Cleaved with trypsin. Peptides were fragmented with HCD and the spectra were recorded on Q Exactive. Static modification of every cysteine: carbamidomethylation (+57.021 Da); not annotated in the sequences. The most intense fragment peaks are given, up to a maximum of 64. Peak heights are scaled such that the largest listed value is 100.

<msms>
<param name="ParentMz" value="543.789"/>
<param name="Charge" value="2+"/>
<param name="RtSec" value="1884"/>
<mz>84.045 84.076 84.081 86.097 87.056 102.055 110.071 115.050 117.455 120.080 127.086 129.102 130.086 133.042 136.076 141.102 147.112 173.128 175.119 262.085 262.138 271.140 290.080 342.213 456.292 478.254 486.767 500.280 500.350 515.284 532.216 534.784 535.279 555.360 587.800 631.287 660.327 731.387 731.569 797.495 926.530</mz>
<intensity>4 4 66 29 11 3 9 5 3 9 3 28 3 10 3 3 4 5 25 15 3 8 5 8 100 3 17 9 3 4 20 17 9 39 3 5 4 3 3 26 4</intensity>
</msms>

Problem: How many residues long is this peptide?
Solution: A total of 8 residues.

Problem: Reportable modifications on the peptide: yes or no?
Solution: Yes. On the peptide: a diglycine remnant of ubiquitin on K3.

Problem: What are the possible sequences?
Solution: CEK(+114.04)VPALR (99%)

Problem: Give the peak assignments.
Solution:
m/z 175.119: y_1
m/z 456.292: y_4
m/z 555.360: y_5
m/z 797.495: y_6
m/z 926.530: y_7
m/z 290.080: b_2
m/z 532.216: b_3
m/z 631.287: b_4
m/z 342.213: y_3-NH3
m/z 133.042: a_1
m/z 262.085: a_2
m/z 534.784: prec-H2O++
m/z 535.279: prec-NH3++
m/z 84.045: imm E-H2O
m/z 86.097: imm L/I
m/z 102.055: imm E

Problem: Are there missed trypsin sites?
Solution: None.

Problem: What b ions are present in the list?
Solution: b2, b3 and b4.

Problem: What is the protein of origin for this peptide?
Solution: AI607873 protein (Ifi207, B2RWU7), residues 69 to 76.